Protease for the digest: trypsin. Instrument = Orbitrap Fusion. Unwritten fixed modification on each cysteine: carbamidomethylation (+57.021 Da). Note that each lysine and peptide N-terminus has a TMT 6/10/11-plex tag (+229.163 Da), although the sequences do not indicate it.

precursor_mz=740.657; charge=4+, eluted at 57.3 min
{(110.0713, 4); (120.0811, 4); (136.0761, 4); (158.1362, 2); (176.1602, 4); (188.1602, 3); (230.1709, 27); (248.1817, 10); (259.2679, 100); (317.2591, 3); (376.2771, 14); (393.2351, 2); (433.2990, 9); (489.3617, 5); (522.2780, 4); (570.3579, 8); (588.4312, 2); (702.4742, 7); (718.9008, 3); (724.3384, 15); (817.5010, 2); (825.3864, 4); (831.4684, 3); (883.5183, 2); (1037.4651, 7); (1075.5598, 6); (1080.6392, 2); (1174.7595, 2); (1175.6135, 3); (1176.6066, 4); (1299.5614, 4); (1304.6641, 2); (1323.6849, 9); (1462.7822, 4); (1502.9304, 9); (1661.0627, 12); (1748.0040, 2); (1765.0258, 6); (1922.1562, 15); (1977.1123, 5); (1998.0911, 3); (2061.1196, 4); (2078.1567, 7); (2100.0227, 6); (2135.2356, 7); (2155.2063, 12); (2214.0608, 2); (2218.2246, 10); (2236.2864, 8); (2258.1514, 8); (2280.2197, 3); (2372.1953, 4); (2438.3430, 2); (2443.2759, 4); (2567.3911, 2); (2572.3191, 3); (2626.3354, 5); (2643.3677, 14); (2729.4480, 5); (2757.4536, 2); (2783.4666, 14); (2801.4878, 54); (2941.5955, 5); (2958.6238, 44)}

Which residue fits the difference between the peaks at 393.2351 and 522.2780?
Here the gap is 129.0429, a match for glutamate (E) with its residue mass of 129.0426.

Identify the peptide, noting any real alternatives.
1) YESDTPDFDKEKDNVLK: 0.99

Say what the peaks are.
Imm-F = 120.0811, Imm-Y = 136.0761, intact tag = 230.1709, y1 = 376.2771, b1 = 393.2351, y2 = 489.3617, b2 = 522.2780, y3 = 588.4312, y4 = 702.4742, b4 = 724.3384, y5 = 817.5010, b5 = 825.3864, b7 = 1037.4651, y6 = 1174.7595, b9 = 1299.5614, y8 = 1661.0627, y12 = 2135.2356, y13 = 2236.2864, b13 = 2258.1514, b14 = 2372.1953, y15 = 2438.3430, y16 = 2567.3911